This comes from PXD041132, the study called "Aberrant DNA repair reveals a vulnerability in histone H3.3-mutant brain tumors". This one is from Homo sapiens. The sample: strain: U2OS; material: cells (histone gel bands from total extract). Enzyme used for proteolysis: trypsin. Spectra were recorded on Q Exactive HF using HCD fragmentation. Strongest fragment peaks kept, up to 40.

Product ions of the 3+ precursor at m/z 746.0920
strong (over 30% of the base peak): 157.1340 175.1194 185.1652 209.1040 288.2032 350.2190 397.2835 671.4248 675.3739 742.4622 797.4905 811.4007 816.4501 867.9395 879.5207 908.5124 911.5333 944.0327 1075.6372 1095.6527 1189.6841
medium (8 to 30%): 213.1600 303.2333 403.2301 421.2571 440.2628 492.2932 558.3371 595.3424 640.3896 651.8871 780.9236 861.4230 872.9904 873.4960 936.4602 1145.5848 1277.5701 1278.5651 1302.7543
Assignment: LVHAALAEELGGPVHALAIQAR
Assignment confidence: almost certain, 99%
PTMs: none
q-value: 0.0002
Neutral mass: 2235.254 Da
Residues whose order the peaks leave open: L1-V2, P13-V14, A18-A21
Peaks accounted for:
175.1194  y1
558.3371  y5
671.4248  y6
742.4622  y7
879.5207  y8
440.2628  y8^2
1075.6372  y10
1189.6841  y12
595.3424  y12^2
1302.7543  y13
651.8871  y13^2
780.9236  y15^2
816.4501  y16^2
872.9904  y17^2
908.5124  y18^2
944.0327  y19^2
675.3739  y20^3
213.1600  b2
350.2190  b3
421.2571  b4
492.2932  b5
403.2301  b8^2
185.1652  a2
209.1040  HA internal
873.4960  y17^2 13C